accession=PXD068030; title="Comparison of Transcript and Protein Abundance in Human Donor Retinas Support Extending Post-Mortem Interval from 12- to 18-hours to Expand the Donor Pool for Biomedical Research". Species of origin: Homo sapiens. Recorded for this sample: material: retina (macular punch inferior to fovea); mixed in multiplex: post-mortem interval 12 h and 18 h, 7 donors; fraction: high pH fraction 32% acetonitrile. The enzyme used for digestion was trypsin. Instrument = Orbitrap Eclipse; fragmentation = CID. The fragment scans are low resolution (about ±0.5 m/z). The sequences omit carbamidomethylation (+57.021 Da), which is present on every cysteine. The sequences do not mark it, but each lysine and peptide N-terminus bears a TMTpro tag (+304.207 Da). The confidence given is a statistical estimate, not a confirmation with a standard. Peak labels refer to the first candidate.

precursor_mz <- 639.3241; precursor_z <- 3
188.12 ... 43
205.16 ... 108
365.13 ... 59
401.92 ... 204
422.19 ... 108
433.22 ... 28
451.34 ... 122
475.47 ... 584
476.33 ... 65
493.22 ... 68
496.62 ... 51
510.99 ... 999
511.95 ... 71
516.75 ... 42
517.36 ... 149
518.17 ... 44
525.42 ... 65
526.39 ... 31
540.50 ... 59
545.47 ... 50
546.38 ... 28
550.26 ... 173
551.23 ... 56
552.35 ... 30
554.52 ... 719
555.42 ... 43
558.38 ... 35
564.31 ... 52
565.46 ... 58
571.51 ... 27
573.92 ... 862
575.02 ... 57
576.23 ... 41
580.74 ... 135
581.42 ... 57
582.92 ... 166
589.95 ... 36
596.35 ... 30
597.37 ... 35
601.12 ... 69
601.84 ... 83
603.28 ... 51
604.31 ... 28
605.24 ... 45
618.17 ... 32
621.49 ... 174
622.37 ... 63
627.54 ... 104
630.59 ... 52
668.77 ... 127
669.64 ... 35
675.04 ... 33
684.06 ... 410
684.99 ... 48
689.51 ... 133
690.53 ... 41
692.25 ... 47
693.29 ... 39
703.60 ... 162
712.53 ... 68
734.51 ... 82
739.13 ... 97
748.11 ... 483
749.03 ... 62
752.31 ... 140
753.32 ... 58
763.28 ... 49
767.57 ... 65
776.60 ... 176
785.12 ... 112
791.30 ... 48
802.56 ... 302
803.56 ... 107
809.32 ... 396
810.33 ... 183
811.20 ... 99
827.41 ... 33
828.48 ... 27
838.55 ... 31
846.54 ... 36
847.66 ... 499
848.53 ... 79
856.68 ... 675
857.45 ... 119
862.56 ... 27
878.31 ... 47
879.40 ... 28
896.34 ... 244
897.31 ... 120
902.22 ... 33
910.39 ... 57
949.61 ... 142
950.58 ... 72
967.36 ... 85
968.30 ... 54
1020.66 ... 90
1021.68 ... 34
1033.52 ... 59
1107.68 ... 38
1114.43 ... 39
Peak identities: 205.16 -> y1, 365.13 -> y2, 401.92 -> b5²⁺, 422.19 -> y3, 475.47 -> b2 or b6²⁺, 493.22 -> y4, 510.99 -> b7²⁺, 550.26 -> y5, 551.23 -> y5 M+1, 554.52 -> b8²⁺, 558.38 -> b3-H2O, 573.92 -> b9-H2O²⁺, 582.92 -> b9²⁺, 684.06 -> b11²⁺, 689.51 -> b4, 690.53 -> b4 M+1, 703.60 -> b12-H2O²⁺, 739.13 -> b13-H2O²⁺, 748.11 -> b13²⁺, 752.31 -> y7, 753.32 -> y7 M+1, 776.60 -> b14²⁺, 802.56 -> b5, 803.56 -> b5 M+1, 809.32 -> y8, 810.33 -> y8 M+1, 847.66 -> b15-H2O²⁺, 856.68 -> b15²⁺, 896.34 -> y9, 897.31 -> y9 M+1, 949.61 -> b6, 950.58 -> b6 M+1, 967.36 -> y10, 968.30 -> y10 M+1, 1020.66 -> b7, 1021.68 -> b7 M+1, 1107.68 -> b8, 1114.43 -> y11
Call: GLTLLFASGDSGAGCW (confidence 0.99)
Modified residues: only the fixed ones
Elemental formula: C79[13C]7H131N19[15N]2O26S
Calculated monoisotopic mass: 1914.9470 Da
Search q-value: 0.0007
From protein: Tripeptidyl-peptidase 1 (TPP1, O14773)
Location: 351-366
Taxon: Homo sapiens
Precursor neutral mass: 1914.950 Da